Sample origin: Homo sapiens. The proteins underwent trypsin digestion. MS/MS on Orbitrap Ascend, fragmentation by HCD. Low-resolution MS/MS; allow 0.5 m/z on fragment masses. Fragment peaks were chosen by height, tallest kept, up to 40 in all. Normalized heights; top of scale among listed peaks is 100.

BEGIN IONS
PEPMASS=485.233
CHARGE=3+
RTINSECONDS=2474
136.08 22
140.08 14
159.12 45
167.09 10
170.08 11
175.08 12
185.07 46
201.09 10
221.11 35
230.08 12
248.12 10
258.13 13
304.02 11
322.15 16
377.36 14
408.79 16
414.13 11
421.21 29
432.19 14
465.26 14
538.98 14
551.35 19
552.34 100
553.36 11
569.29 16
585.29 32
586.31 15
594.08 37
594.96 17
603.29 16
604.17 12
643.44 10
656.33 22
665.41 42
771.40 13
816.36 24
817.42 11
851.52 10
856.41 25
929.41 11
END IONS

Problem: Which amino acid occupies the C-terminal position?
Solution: Arginine, written R.

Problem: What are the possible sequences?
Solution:
1) QTSDGNWLMVHR[+10.0083] (confidence 0.99)

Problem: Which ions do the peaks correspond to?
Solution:
Imm-W	159.12
y1-H2O	167.09
y1	185.07
b2	230.08
y2	322.15
b4-H2O	414.13
y3	421.21
b4	432.19
y4	552.34
y4+i	553.36
y9^2	569.29
b6	603.29
y5	665.41
y6	851.52

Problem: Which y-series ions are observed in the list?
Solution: y1, y2, y3, y4, y5, y6 and y9.